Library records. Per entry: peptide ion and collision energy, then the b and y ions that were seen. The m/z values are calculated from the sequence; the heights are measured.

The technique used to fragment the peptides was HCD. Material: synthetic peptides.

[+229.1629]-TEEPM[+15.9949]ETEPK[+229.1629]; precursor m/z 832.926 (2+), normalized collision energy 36
331.218	13	b1
376.276	6	y1
460.260	24	b2
473.328	100	y2
589.303	62	b3
602.371	10	y3
686.356	5	b4
703.419	16	y4
832.461	19	y5
962.434	3	b6
1063.482	1	b7
1076.550	13	y7
1192.524	12	b8
1334.635	1	y9

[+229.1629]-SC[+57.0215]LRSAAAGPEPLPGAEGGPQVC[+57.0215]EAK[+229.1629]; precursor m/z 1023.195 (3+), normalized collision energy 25
317.202	2	b1
376.276	9	y1
417.229	1	b5²⁺
447.313	10	y2
452.747	1	b6²⁺
488.266	2	b7²⁺
523.784	5	b8²⁺
530.787	11	y7²⁺
552.295	4	b9²⁺
559.297	2	y8²⁺
576.355	5	y3
587.808	4	y9²⁺
590.317	1	b3
600.821	2	b10²⁺
652.329	2	y10²⁺
665.343	45	b11²⁺
687.848	2	y11²⁺
713.869	10	b12²⁺
736.386	22	y4
746.418	2	b4
764.885	100	y13²⁺
770.411	88	b13²⁺
818.938	3	b14²⁺
835.455	7	y5
847.448	5	b15²⁺
869.953	27	y15²⁺
882.967	14	b16²⁺
904.487	3	b6
947.488	28	b17²⁺
975.524	6	b7
975.999	8	b18²⁺
983.001	3	y17²⁺
1004.510	23	b19²⁺
1011.512	20	y18²⁺
1046.561	10	b8
1047.030	4	y19²⁺
1060.566	13	y7
1082.549	3	y20²⁺
1103.583	5	b9
1117.065	10	b21²⁺
1117.587	15	y8
1118.068	4	y21²⁺
1166.599	17	b22²⁺
1174.609	22	y9
1246.615	4	b23²⁺
1303.651	7	y10
1311.136	5	b24²⁺
1329.678	18	b11
1346.655	2	b25²⁺
1374.688	2	y11
1431.710	4	y12
1528.763	28	y13
1539.815	25	b13
1738.900	5	y15

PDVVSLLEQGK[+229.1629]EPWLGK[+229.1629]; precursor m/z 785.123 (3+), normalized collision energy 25
312.155	40	b3
411.224	20	b4
415.260	40	y5²⁺
433.297	40	y2
546.381	20	y3
686.921	60	y8²⁺
698.406	40	b11²⁺
724.424	20	b7
750.951	60	y9²⁺
762.927	100	b12²⁺
815.472	100	y10²⁺
829.513	100	y5
872.014	100	y11²⁺
928.556	40	y12²⁺
972.072	80	y13²⁺
1021.606	40	y14²⁺

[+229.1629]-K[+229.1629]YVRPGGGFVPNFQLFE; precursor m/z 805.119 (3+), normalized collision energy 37
148.060	11	y1
294.218	1	b1²⁺
295.129	33	y2
408.213	2	y3
503.334	3	b4²⁺
580.371	2	b6²⁺
587.428	4	b1
608.882	4	b7²⁺
637.393	4	b8²⁺
710.927	45	b9²⁺
750.491	1	b2
760.461	100	b10²⁺
808.987	4	b11²⁺
849.560	2	b3
866.009	98	b12²⁺
939.543	28	b13²⁺
1003.572	29	b14²⁺
1005.661	1	b4
1060.115	2	b15²⁺
1420.847	1	b9
1519.915	3	b10

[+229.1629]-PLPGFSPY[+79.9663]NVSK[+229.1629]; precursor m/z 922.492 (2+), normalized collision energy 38
327.223	9	b1
376.276	28	y1
440.307	100	b2
463.308	35	y2
508.754	6	y6²⁺
537.360	2	b3
552.270	1	y7²⁺
562.376	9	y3
594.381	11	b4
676.419	7	y4
702.842	3	y10²⁺
741.450	15	b5
828.482	20	b6
919.449	2	y5
1016.502	25	y6
1103.534	9	y7
1250.602	3	y8
1282.607	3	b9
1381.675	2	b10
1404.676	17	y10

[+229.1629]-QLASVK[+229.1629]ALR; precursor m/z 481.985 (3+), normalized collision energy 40
175.119	100	y1
288.203	5	y2
358.229	57	b1
358.753	3	y4²⁺
359.240	16	y3
408.287	2	y5²⁺
451.803	5	y6²⁺
471.313	38	b2
487.321	13	y7²⁺
542.350	27	b3
543.358	68	b6²⁺
543.863	63	y8²⁺
578.876	36	b7²⁺
629.382	30	b4
635.418	20	b8²⁺
716.498	4	y4
815.566	3	y5
902.598	11	y6
973.636	19	y7
1086.720	20	y8

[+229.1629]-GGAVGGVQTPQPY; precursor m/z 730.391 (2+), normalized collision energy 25
182.081	2	y1
279.134	100	y2
287.192	1	b1
407.193	1	y3
415.250	2	b3
504.245	22	y4
514.319	8	b4
571.340	3	b5
605.293	4	y5
628.362	7	b6
727.430	30	b7
855.489	16	b8
956.536	41	b9
1181.648	29	b11

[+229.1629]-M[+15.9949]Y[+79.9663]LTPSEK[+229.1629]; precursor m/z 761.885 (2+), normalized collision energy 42
345.205	1	y4²⁺
376.276	44	y1
377.206	9	b1
505.318	13	y2
592.350	8	y3
620.235	3	b2
689.403	100	y4
733.319	3	b3
790.451	16	y5
903.535	6	y6
1146.565	3	y7